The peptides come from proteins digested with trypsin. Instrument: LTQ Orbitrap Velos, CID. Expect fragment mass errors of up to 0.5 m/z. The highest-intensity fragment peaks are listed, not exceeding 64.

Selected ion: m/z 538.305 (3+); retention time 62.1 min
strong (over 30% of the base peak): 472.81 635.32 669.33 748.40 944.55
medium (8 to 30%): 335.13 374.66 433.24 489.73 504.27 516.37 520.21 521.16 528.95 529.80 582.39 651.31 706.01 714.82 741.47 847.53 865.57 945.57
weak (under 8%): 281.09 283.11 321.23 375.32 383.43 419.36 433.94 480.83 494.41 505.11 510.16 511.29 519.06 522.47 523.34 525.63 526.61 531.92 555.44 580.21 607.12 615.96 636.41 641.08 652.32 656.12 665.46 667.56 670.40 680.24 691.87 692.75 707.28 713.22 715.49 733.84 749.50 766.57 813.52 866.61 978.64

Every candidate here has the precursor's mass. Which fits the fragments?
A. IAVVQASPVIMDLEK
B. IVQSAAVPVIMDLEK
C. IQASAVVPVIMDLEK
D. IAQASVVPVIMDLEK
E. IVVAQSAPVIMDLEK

Option: A; peptide: IAVVQASPVIMDLEK. Matches (b and y ions) = 18 for A, 13 for B, 14 for C, 14 for D and 15 for E.

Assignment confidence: 99%
What each peak is: 335.13 b7^2 | 374.66 y6^2 or b8-18^2 | 433.24 b9^2 | 472.81 y8^2 | 489.73 b10^2 | 504.27 y4 | 516.37 y9^2 | 582.39 b6 | 615.96 y11^2 | 635.32 y5 | 636.41 y5 isotope | 665.46 y12^2 | 669.33 b7 or b13^2 | 706.01 y13-18^2 | 714.82 y13^2 | 741.47 y14-18^2 | 748.40 y6 | 749.50 y6 isotope | 766.57 b8 | 847.53 y7 | 865.57 b9 | 866.61 b9 isotope | 944.55 y8 | 945.57 y8 isotope | 978.64 b10